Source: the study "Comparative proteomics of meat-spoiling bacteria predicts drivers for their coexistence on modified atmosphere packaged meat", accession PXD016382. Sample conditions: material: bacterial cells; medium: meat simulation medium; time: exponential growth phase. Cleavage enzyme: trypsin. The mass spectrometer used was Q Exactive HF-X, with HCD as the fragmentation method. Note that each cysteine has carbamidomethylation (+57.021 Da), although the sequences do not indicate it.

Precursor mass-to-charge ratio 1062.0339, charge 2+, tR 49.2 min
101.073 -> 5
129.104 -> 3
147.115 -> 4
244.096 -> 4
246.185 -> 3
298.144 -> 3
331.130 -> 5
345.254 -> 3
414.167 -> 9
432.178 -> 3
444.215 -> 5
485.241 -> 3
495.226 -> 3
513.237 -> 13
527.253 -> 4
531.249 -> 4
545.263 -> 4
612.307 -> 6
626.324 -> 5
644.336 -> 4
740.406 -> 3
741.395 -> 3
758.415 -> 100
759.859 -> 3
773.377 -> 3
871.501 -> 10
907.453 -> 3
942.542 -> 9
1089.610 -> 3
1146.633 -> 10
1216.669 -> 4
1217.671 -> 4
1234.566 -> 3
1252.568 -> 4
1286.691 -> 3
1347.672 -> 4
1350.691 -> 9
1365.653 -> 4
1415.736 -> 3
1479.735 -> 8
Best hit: ISQDTVEGM[Oxidation]GFAIPSNDVVK
Assignment confidence: 99%
Alternatives: none close
PTMs: oxidation on M9; Chemical formula: C91H147N23O33S; Theoretical neutral mass: 2122.0252 Da; Explained intensity: 90%; Bonds covered: 12 of 19; Order taken from the database: I1-D4, G8-M9, P14-D17
Ion assignments:
758.415: y7
513.237: int. PSNDV
871.501: y8
1146.633: y11
942.542: y9
414.167: int. PSND
1350.691: y13
1479.735: y14
612.307: int. PSNDVV
626.324: b6-H2O
331.130: int. SQD
101.073: imm Q
444.215: b4
147.115: y1
644.336: b6
1252.568: b12
527.253: b5-H2O
545.263: b5
1365.653: b13
244.096: int. QD
1286.691: y13-CH4SO
246.185: y2
740.406: y7-H2O
1415.736: y14-CH4SO
741.395: y7-NH3
1089.610: y10
773.377: b7
1234.566: b12-H2O
129.104: y1-H2O
432.178: int. SQDT
345.254: y3